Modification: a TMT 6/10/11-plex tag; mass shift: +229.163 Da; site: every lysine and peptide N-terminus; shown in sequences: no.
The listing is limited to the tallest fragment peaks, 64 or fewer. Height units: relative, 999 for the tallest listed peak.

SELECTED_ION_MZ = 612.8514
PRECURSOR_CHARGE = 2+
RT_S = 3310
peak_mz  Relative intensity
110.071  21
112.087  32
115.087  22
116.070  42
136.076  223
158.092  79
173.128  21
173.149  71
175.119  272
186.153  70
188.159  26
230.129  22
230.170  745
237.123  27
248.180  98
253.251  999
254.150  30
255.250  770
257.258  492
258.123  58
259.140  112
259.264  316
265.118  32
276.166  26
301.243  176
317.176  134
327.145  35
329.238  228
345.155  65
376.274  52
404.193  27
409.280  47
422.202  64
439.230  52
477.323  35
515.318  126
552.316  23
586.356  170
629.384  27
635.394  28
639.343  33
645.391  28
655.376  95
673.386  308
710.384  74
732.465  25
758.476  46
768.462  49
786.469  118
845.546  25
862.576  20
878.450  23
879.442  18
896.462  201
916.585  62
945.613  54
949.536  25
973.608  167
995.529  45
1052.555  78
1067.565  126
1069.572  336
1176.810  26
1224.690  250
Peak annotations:
cleaved tag 230.170
b4+ 673.386
y1+ 175.119
p+ 1224.690
b1+ 329.238
imm(Y) 136.076
y7+ 896.462
a1+ 301.243
b3+ 586.356
b2+ 515.318
b5+ 786.469
y2-NH3+ 259.140
b4-H2O+ 655.376
y1-NH3+ 158.092
y6+ 710.384
internal-WAS 345.155
y3-NH3+ 422.202
y3+ 439.230
b5-H2O+ 768.462
a5+ 758.476
internal-WAS-H2O 327.145
y5+ 639.343
imm(R-NH3) 112.087
a4+ 645.391
y2+ 276.166
b6+ 949.536
y7-H2O+ 878.450
y4+ 552.316
y7-NH3+ 879.442
Best hit: VWASLYTR (confidence 99%)
Formula: C55[13C]4H90N13[15N]O14
Calculated mass: 1223.6865 Da
Mass error: +1.4 ppm
Share of listed intensity explained: 45%
Backbone bonds with an ion: 7 of 7
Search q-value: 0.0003
Order not fixed by the main ion series: none

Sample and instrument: Species of origin: Lathyrus oleraceus subsp. oleraceus. Sample details: material: seed protein isolate. Protein digestion was performed with trypsin. Instrument for these spectra: Q Exactive.